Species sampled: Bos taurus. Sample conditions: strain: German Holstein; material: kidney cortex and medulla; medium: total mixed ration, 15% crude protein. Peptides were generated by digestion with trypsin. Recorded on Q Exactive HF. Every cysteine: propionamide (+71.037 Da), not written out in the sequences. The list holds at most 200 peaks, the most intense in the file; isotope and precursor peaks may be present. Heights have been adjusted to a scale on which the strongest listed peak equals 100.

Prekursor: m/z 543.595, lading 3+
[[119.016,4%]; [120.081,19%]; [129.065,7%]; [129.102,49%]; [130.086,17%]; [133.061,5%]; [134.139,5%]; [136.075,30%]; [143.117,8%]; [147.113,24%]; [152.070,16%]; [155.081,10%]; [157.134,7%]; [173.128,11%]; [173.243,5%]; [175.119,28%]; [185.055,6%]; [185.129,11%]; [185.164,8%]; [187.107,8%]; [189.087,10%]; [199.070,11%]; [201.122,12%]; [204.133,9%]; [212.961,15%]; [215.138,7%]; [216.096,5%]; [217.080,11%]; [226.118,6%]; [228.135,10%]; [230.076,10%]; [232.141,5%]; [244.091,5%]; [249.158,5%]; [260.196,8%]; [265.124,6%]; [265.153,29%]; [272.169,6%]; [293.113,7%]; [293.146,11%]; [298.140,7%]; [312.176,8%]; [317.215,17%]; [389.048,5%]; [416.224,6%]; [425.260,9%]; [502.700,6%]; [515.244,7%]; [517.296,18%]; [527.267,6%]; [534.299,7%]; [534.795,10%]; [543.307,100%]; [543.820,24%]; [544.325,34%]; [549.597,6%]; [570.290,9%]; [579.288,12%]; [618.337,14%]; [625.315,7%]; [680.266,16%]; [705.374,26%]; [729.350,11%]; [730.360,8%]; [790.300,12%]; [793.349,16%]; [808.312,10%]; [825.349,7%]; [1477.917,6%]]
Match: DNEIHSEVSTAELGK (99%)
Mods: none | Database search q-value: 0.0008 | Source protein: FYVE, RhoGEF and PH domain containing 4 (FGD4, A0A3Q1LSC0) | Protein's organism: Bos taurus | Observed mass: 1627.763 Da | Stretches of unproven order: D1-N2, E3-I4, H5-E7, A11-E12
Fragment ions:
129.10  y1-H2O
130.09  y1-NH3
147.11  y1
187.11  y2-NH3
204.13  y2
230.08  b2
317.22  y3
517.30  y5
570.29  y11-H2O++
579.29  y11++
618.34  y6
705.37  y7
808.31  b7-NH3
825.35  b7